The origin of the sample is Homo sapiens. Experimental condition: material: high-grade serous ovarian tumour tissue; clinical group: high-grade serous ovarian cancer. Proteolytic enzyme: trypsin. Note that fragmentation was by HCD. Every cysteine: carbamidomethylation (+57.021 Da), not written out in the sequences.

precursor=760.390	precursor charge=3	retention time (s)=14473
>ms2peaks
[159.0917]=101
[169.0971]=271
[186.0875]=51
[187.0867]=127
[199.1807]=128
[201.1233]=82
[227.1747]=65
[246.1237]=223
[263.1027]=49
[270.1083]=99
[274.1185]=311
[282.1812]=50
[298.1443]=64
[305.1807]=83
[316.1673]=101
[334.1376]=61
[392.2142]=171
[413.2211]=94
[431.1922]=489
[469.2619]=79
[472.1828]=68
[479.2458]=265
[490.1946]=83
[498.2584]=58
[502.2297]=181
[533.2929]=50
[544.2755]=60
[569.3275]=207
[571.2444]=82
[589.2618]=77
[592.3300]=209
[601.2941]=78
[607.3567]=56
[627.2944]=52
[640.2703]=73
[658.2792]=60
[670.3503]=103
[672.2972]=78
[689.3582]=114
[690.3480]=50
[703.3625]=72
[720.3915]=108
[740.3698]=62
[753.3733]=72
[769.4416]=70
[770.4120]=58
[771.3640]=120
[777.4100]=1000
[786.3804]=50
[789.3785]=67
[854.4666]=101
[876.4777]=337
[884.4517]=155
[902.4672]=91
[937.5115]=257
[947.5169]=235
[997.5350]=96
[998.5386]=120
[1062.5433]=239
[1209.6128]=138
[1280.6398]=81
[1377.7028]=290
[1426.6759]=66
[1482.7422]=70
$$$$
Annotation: {"imm W": 159.0917, "PA internal": 169.0971, "GQ internal": 186.0875, "LL-CO internal": 199.1807, "SL internal": 201.1233, "LL internal": 227.1747, "a2": 246.1237, "FD internal": 263.1027, "b2": 274.1185, "LPA internal": 282.1812, "y3": 305.1807, "PAF internal": 316.1673, "AFD internal": 334.1376, "y4": 392.2142, "PAFD internal": 431.1922, "b4-H2O": 472.1828, "y5": 479.2458, "b4": 490.1946, "WTDV internal": 502.2297, "b5": 589.2618, "y6": 592.3300, "PAFDAV internal": 601.2941, "b6-H2O": 658.2792, "y14^2": 689.3582, "y7-NH3": 703.3625, "y7": 720.3915, "b7-H2O": 771.3640, "y8": 777.4100, "b7": 789.3785, "y9": 876.4777, "b8-H2O": 884.4517, "b8": 902.4672, "y10": 947.5169, "y11": 1062.5433, "y12": 1209.6128, "y13": 1280.6398, "y14": 1377.7028}
Possible peptides:
1. SWTDVSLLPAFDAVGQLSSGTK (99%)
Theoretical neutral mass: 2278.1481 Da; Bond coverage: 16 of 21; From protein: 2'-5'-oligoadenylate synthase 3 (OAS3, Q9Y6K5); Residues: 539-560; Organism: Homo sapiens; Measured neutral mass: 2278.148 Da